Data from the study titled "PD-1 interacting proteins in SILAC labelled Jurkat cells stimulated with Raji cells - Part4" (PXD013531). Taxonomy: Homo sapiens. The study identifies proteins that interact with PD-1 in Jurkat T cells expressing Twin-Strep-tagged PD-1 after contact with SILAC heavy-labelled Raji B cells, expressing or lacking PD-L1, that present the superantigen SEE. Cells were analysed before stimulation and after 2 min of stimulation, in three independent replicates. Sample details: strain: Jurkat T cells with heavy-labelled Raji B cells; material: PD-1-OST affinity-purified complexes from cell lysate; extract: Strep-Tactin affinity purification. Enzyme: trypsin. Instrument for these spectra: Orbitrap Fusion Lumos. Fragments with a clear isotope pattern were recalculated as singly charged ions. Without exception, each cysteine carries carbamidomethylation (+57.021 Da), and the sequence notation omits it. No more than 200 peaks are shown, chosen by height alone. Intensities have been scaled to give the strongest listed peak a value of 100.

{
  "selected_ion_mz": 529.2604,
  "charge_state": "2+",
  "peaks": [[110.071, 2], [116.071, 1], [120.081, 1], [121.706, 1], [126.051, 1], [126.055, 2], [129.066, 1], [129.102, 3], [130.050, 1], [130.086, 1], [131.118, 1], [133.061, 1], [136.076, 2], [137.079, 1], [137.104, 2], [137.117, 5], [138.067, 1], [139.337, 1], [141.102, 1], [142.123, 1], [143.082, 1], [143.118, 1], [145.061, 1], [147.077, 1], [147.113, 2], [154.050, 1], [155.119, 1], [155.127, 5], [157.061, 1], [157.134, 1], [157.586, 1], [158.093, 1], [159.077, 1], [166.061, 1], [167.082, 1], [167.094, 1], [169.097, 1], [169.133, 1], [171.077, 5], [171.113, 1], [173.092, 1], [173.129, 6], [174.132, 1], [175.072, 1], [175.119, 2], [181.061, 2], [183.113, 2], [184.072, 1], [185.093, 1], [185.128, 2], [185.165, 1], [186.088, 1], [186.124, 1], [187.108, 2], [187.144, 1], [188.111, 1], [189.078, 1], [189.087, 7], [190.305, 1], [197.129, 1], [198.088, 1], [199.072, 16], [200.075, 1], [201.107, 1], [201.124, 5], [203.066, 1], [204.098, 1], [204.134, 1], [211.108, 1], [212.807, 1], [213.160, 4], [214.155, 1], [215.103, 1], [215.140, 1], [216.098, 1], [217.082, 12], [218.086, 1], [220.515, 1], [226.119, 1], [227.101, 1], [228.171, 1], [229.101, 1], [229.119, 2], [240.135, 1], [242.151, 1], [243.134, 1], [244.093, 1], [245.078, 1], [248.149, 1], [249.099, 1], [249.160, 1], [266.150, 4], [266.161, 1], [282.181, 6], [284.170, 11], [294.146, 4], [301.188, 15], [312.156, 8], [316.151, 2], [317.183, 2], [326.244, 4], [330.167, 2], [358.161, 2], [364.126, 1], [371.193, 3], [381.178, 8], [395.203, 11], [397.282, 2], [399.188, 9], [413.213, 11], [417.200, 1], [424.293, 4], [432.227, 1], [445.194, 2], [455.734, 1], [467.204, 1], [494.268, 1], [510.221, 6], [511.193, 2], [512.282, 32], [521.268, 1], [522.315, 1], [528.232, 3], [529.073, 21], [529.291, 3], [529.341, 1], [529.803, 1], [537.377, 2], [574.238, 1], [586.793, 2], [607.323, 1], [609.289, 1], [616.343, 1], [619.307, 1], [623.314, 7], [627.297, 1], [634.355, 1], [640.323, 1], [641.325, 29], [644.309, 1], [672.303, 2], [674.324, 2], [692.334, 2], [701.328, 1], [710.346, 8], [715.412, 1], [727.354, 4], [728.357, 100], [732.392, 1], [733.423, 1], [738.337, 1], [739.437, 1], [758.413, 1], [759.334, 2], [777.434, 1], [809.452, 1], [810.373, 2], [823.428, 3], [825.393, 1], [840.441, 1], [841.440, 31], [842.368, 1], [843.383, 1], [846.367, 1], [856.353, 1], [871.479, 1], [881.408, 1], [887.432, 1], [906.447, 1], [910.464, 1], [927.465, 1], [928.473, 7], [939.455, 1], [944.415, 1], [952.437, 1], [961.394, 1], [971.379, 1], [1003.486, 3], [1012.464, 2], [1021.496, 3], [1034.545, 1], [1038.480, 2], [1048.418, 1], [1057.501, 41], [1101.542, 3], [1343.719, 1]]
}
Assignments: 155.13 y1 | 284.17 y2 | 413.21 y3 | 512.28 y4 | 641.33 y5 | 728.36 y6 | 841.44 y7 | 928.47 y8 | 217.08 b2 | 330.17 b3 | 417.20 b4 | 137.12 y1-H2O | 266.16 y2-H2O | 395.20 y3-H2O | 494.27 y4-H2O | 623.31 y5-H2O | 710.35 y6-H2O | 823.43 y7-H2O | 910.46 y8-H2O | 455.73 y8-H2O++ | 199.07 b2-H2O | 312.16 b3-H2O | 399.19 b4-H2O | 627.30 b6-H2O | 189.09 a2 | 173.13 int(SL-CO) | 183.11 int(SL-H2O) | 201.12 int(SL) | 211.11 int(EV-H2O) | 229.12 int(EV) | 316.15 int(SEV) | 358.16 int(EVE) | 445.19 int(SEVE) | 174.13 int(SL-CO) isotope | 200.08 b2-H2O isotope | 218.09 b2 isotope
Best match: ESLSEVEEK(+8.01)
Confidence in the match: 99%
Mods: a heavy SILAC label on K9
Chemical formula: C37[13C]6H72N8[15N]2O20
Theoretical neutral mass: 1056.5066 Da
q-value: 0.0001
Protein: Leucine-rich repeat flightless-interacting protein 2 (LRRFIP2, Q9Y608)
Species: Homo sapiens
Precursor neutral mass: 1056.506 Da
Order taken from the database: none